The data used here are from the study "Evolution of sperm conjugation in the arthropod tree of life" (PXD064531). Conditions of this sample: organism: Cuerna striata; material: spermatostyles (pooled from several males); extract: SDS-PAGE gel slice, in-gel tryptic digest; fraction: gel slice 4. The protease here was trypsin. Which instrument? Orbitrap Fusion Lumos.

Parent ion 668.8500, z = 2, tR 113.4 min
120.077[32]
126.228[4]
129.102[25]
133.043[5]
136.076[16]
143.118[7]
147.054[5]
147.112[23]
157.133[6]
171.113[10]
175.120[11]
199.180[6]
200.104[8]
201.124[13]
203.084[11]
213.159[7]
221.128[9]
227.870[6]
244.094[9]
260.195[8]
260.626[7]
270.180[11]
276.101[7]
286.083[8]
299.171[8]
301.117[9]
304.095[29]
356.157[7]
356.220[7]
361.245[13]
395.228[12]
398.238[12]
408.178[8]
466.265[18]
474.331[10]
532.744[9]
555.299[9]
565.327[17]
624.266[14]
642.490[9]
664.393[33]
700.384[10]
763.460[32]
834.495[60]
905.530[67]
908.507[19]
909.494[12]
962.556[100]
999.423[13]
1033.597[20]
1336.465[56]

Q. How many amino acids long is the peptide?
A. It has 14 residues.

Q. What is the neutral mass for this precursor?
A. 1335.685 Da. Working: subtract the proton mass 1.00728 from the m/z, then multiply by 2.

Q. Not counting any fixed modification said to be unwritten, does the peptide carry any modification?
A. The answer is no.

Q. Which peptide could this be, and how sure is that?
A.
  GDMAGAAVVVATFK: 0.99

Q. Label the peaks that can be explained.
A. imm F at 120.077 | y1-H2O at 129.102 | int(AV-CO) at 143.118 | y1 at 147.112 | int(AV) at 171.113 | int(MA) at 203.084 | int(AVV) at 270.180 | a3 at 276.101 | b3-H2O at 286.083 | b3 at 304.095 | y3 at 395.228 | y4 at 466.265 | y5 at 565.327 | y6 at 664.393 | y7 at 763.460 | y8 at 834.495 | y9 at 905.530 | y10 at 962.556 | y11 at 1033.597

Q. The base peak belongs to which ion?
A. m/z 962.556 is labelled y10, which refers to the last 10 residues (GAAVVVATFK), charge 1+.